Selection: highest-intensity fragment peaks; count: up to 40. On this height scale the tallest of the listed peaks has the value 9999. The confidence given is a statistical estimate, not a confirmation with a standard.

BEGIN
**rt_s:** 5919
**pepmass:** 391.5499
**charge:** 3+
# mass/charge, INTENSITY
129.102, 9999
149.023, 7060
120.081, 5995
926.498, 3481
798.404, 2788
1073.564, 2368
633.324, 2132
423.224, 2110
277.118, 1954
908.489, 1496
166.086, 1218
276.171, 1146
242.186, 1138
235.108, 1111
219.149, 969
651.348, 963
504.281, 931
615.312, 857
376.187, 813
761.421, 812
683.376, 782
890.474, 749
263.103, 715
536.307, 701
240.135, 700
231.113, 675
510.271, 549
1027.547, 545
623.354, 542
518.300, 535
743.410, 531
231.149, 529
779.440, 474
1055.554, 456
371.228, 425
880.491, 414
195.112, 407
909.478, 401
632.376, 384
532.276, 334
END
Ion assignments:
* 166.086 = y1+
* 423.224 = y3+
* 536.307 = y4+
* 683.376 = y5+
* 798.404 = y6+
* 926.498 = y7+
* 1073.564 = y8+
* 504.281 = b8++
* 277.118 = y2-H2O+
* 518.300 = y4-H2O+
* 908.489 = y7-H2O+
* 909.478 = y7-NH3+
* 1055.554 = y8-H2O+
* 219.149 = a2+
* 235.108 = int(DF-CO)
* 242.186 = int(LK)
* 263.103 = int(DF)
* 276.171 = int(FK)
* 371.228 = int(LKE)
* 376.187 = int(DFL)
* 120.081 = immonium F
Peptide matches:
1. VFKDFLKEF	99%
Molecular formula: C59H85N11O14; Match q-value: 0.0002; Organism: Homo sapiens; Precursor neutral mass: 1171.628 Da; Order not fixed by the main ion series: K7-E8

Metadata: The sample was taken from Homo sapiens. Sample conditions: material: primary tumor tissue (colon); clinical group: colorectal adenocarcinoma; extract: HLA class I peptides (W6/32 immunoprecipitation). Protease digestion: not performed. Measured on Orbitrap Ascend.